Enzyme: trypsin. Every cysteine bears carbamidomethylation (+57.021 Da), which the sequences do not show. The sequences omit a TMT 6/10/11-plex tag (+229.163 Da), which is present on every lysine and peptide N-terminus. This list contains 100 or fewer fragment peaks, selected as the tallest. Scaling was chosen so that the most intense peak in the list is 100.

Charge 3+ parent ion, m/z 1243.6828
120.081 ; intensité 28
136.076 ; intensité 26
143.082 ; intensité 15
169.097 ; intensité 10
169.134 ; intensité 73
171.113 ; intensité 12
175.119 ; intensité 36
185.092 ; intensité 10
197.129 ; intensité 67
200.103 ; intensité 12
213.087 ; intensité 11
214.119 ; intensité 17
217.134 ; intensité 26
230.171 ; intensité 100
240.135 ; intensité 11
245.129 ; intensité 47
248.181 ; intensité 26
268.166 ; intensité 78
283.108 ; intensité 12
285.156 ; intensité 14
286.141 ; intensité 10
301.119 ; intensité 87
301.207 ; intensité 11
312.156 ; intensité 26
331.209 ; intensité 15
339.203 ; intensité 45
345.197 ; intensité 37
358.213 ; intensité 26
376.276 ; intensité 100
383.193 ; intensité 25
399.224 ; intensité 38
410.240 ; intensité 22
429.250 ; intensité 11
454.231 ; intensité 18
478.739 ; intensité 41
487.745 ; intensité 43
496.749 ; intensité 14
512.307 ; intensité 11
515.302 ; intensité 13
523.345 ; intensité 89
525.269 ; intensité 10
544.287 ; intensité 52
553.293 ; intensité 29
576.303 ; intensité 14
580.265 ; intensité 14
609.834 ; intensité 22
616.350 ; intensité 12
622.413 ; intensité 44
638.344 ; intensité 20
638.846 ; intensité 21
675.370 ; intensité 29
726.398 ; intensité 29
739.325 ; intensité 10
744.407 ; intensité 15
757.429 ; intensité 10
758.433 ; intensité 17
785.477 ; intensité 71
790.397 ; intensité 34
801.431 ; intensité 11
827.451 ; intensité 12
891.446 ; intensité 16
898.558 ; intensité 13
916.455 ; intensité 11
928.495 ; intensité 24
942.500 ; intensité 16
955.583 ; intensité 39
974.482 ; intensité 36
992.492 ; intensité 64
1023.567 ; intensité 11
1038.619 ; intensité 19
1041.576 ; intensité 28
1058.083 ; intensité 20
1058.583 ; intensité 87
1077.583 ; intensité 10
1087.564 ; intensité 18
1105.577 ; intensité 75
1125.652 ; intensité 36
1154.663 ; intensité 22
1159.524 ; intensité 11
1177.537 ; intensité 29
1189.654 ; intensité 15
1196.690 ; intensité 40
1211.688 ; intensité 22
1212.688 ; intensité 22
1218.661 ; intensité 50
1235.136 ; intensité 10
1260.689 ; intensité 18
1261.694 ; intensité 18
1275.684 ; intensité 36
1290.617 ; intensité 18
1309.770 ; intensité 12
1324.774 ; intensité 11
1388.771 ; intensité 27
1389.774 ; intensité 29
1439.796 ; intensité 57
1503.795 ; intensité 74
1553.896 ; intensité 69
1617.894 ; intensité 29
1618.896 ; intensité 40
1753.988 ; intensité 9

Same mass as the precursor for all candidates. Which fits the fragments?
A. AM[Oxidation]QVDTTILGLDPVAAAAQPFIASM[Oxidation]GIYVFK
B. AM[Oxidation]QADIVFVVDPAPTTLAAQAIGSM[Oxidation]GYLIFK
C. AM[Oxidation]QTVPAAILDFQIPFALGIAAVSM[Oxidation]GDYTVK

AM[Oxidation]QVDTTILGLDPVAAAAQPFIASM[Oxidation]GIYVFK, listed as A. Matched b and y ions by option: 20 for A, 5 for B and 4 for C.

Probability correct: 0.99
Matched peaks: imm F = 120.081; imm Y = 136.076; int. AAA = 214.119; whole tag = 230.171; int. PVA = 268.166; int. AAAA = 285.156; int. GLD = 286.141; b1 = 301.207; int. DPV = 312.156; int. PVAA = 339.203; int. PFI = 358.213; y1 = 376.276; int. GLDP = 383.193; int. LGLD = 399.224; int. PVAAA = 410.240; int. PFIA = 429.250; b3-CH4SO = 512.307; y2 = 523.345; b3 = 576.303; y3 = 622.413; b4 = 675.370; b5-CH4SO = 726.398; y4 = 785.477; b5 = 790.397; b6-CH4SO = 827.451; b6 = 891.446; y5 = 898.558; b7-CH4SO = 928.495; y6 = 955.583; b7-H2O = 974.482; b7 = 992.492; y7-CH4SO = 1038.619; b8-CH4SO = 1041.576; a8 = 1077.583; b8-H2O = 1087.564; b8 = 1105.577; y8-CH4SO = 1125.652; b9-CH4SO = 1154.663; y8 = 1189.654; y9-CH4SO = 1196.690; b10-CH4SO = 1211.688; b10-CH4SO isotope = 1212.688; b9 = 1218.661; y9 = 1260.689; y9 isotope = 1261.694; b10 = 1275.684; y10-CH4SO = 1309.770; b11-CH4SO = 1324.774; b11 = 1388.771; b11 isotope = 1389.774; b12-CH4SO = 1439.796; b12 = 1503.795; y12-CH4SO = 1553.896; y12 = 1617.894; y12 isotope = 1618.896